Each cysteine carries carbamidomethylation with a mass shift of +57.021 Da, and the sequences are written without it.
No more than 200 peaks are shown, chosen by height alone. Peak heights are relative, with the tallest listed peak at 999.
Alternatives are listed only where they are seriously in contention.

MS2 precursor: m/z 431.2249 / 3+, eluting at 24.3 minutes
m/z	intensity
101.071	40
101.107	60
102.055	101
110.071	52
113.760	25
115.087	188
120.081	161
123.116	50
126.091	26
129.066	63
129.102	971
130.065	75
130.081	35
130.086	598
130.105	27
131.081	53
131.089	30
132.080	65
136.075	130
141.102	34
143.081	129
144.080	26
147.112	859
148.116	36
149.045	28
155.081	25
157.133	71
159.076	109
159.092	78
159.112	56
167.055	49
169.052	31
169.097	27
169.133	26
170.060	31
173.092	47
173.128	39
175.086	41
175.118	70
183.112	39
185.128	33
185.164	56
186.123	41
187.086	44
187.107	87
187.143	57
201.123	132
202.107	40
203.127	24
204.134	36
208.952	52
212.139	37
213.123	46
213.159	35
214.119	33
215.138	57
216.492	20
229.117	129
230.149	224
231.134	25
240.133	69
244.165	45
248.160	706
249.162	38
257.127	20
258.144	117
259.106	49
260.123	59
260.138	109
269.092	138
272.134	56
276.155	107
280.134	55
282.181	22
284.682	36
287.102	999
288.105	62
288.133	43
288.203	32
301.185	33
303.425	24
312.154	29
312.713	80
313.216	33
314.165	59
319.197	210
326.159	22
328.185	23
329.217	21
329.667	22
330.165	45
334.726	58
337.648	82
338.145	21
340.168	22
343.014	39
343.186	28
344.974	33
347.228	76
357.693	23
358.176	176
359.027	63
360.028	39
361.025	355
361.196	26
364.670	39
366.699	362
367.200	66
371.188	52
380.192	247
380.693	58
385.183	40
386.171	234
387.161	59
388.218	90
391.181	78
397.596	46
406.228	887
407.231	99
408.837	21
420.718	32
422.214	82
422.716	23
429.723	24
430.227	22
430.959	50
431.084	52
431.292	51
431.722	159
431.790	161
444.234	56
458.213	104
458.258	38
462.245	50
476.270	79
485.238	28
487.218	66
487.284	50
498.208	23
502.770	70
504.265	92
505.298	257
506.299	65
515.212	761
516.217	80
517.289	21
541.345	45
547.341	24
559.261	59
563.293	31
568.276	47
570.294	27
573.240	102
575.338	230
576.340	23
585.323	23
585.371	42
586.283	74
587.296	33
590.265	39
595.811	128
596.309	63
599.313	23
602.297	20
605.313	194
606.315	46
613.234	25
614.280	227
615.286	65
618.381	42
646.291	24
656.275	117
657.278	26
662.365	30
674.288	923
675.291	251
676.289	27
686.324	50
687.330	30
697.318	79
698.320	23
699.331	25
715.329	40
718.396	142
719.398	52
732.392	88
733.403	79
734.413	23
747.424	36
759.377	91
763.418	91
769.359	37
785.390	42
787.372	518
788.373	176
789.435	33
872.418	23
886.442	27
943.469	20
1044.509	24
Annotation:
129.102	y1-H2O+
674.288	b5+
406.228	y4+
147.112	y1+
248.160	y2+
130.086	y1-NH3+
787.372	b6+
505.298	y5+
675.291	b5+ M+1
230.149	y2-H2O+
319.197	y3+
788.373	b6+ M+1
595.811	y10++
258.144	internal VSA
656.275	b5-H2O+
260.138	a2+
458.213	internal WRN[Deamidated]
573.240	internal WRN[Deamidated]D
407.231	y4+ M+1
759.377	a6+
388.218	y4-H2O+
337.648	b5++
159.092	imm(W)
502.770	y9++
240.133	internal VSA-H2O
506.299	y5+ M+1
596.309	y10++ M+1
101.107	imm(K)
260.123	internal SAT
559.261	b4+
387.161	internal RN[Deamidated]D
444.234	b3+
280.134	b4++
487.284	y5-H2O+
288.133	b2+
618.381	y6+
385.183	b6-H2O++
249.162	y2+ M+1
769.359	b6-H2O+
148.116	y1+ M+1
301.185	y3-H2O+
587.296	y10-NH3++
131.089	y1-NH3+ M+1
676.289	b5+ M+2
886.442	b7+
657.278	b5-H2O+ M+1
231.134	y2-NH3+
1044.509	b9+
646.291	a5+
328.185	internal DLV
Leading candidate: TWRN[Deamidated]DLVSATK
Match probability: 99%
Calculated monoisotopic mass: 1290.6568 Da | Mass error: -3.0 ppm | Neutral mass: 1290.653 Da | Order not fixed by the main ion series: none

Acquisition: Proteolysis was carried out with trypsin. Mass spectrometer used: Q Exactive HF-X.